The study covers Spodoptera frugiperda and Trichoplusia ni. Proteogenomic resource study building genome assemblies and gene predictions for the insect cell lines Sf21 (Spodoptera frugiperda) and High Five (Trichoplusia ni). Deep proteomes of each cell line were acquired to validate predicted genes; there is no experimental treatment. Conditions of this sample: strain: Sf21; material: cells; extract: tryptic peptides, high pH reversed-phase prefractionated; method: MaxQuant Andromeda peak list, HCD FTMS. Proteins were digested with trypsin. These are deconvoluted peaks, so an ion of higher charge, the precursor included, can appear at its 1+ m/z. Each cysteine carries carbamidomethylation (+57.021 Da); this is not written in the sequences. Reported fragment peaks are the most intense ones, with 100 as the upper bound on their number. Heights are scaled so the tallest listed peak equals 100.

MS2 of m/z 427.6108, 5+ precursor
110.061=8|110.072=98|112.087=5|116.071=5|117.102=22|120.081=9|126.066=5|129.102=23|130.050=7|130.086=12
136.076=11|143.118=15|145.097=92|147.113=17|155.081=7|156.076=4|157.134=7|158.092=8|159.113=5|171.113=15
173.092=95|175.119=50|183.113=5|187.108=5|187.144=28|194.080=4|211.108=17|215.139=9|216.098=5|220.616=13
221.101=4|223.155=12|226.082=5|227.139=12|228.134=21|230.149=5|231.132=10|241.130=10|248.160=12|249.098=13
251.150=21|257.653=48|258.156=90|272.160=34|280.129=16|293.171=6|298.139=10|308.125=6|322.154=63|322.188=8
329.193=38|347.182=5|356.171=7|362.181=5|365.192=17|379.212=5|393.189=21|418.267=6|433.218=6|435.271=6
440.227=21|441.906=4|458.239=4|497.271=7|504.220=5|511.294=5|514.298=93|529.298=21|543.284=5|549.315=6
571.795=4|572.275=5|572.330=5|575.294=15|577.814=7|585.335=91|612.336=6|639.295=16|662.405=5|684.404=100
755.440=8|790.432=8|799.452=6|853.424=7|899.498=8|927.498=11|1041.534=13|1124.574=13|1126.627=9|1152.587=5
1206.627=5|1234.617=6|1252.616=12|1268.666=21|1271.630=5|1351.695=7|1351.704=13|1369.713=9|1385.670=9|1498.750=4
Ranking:
* VQHLALHAFHNTENEAM(ox)R, high, 99%
Theoretical neutral mass: 2133.0174 Da; Intensity explained: 32%; Cleavages seen: 11 of 17; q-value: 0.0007; Order taken from the database: V1-Q2, L4-A5, L6-H7, A8-H10, N14-E15
Fragment annotation:
y1: 175.119
y2: 322.154
y3: 393.189
b2: 228.134
b3: 365.192
b5: 549.315
b7: 799.452
b10++: 577.814
b11: 1268.666
b12: 1369.713
b13: 1498.750
y1-NH3: 158.092
y2-CH4SO: 258.156
y3-CH4SO: 329.193
y4-CH4SO: 458.239
y4-H2O: 504.220
y5-CH4SO: 572.275
b2-NH3: 211.108
b3-H2O: 347.182
b12-H2O: 1351.704
internal HLA: 322.188
internal HAF: 356.171
internal QHL: 379.212
internal HLAL: 435.271
imm H: 110.072
imm R-NH3: 112.087
imm F: 120.081